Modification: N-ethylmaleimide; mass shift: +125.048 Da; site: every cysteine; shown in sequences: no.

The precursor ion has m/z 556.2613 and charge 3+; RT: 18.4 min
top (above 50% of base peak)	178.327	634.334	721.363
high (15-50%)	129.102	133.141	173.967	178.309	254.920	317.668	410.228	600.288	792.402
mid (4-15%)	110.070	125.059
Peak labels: y5 634.334, y5++ 317.668, y6 +S 721.363, y7 +A 792.402, b5 600.288
Best match: RQNSNQM(+15.99)ASPQSFR
Match confidence: 90%
Also possible: -
Intensity explained: 54%; Cleavages seen: 4 of 13; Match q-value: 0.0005; Measured neutral mass: 1665.762 Da; Stretches of unproven order: R1-N5, Q6-M7, P10-R14

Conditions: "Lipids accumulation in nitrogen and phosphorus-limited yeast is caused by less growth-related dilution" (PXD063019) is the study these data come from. Organisms in this study: Yarrowia lipolytica and Rhodotorula toruloides. The sample: strain: IFO0880; material: cells; method: label-free data-dependent acquisition, Orbitrap Fusion Lumos. enzyme=trypsin. Ions fragmented via HCD.